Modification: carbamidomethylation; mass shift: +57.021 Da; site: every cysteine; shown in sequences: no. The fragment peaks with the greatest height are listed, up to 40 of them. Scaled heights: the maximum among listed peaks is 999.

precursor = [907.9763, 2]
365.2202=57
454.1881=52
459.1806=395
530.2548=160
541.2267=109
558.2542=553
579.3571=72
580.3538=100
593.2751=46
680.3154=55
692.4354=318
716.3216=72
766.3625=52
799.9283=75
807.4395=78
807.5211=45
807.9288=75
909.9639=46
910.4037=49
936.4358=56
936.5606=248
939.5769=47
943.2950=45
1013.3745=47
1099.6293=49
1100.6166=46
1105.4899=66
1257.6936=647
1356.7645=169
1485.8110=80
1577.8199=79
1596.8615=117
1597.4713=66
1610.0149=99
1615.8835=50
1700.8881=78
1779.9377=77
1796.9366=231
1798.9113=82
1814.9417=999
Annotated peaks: 365.22 [y3] | 579.36 [y4] | 692.44 [y5] | 936.56 [y7] | 1099.63 [y8] | 1257.69 [y10] | 1356.76 [y11] | 1485.81 [y12] | 807.44 [y13++] | 1700.89 [y14] | 459.18 [b4] | 558.25 [b5] | 716.32 [b7] | 1596.86 [y13-NH3] | 541.23 [b5-NH3] | 1105.49 [b10-H2O] | 530.25 [a5] | 1814.94 [prec]
ID: NSQEVGTYMLLK(+86.04)FAK 90%
Modified residues: hydroxyisobutyrylation on K12
Molecular formula: C82H131N19O25S
Intensity explained: 74%
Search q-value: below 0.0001
Organism: Mus musculus
Observed mass: 1813.938 Da
Residues whose order the peaks leave open: G6-T7, M9-L10, F13-K15

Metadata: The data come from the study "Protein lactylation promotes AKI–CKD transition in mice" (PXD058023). The sample originates from Mus musculus. Experimental condition: material: kidney. Enzymatic digestion was performed using trypsin. The mass spectrometer was timsTOF Pro. Note that fragments of known charge are reported as if singly charged.